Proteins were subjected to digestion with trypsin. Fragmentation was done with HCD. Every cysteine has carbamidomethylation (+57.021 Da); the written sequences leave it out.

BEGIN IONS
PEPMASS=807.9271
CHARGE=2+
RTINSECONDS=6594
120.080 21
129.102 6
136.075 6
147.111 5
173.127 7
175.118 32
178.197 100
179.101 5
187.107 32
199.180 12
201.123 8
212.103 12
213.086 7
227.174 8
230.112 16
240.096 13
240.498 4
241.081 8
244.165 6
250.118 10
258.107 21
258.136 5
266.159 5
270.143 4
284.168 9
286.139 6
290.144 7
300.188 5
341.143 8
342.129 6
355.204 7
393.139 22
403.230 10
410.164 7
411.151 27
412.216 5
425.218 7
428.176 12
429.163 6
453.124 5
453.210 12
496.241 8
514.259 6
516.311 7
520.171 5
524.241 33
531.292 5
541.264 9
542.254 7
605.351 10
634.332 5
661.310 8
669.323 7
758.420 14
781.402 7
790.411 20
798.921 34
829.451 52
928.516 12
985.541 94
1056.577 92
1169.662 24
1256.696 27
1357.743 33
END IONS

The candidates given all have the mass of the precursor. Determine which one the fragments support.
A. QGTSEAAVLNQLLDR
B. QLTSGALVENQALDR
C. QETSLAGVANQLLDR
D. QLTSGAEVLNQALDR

Answer: C

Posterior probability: 0.99
Assigned peaks:
y(9) 985.541
y(10) 1056.577
y(7) 829.451
precursor-H2O²⁺ 798.921
y(13) 1357.743
y(1) 175.118
y(12) 1256.696
y(11) 1169.662
b(2) 258.107
a(2) 230.112
y(6) 758.420
b(2)-H2O 240.096
LL-CO internal 199.180
y(8) 928.516
b(4)-H2O 428.176
y(3) 403.230
b(5)-H2O 541.264
b(3)-H2O 341.143
LL internal 227.174
b(2)-NH3 241.081
SL internal 201.123
y(2) 290.144
y(4) 516.311
SL-CO internal 173.127
b(7)-H2O 669.323
b(5)-NH3 542.254
b(4)-NH3 429.163
b(3)-NH3 342.129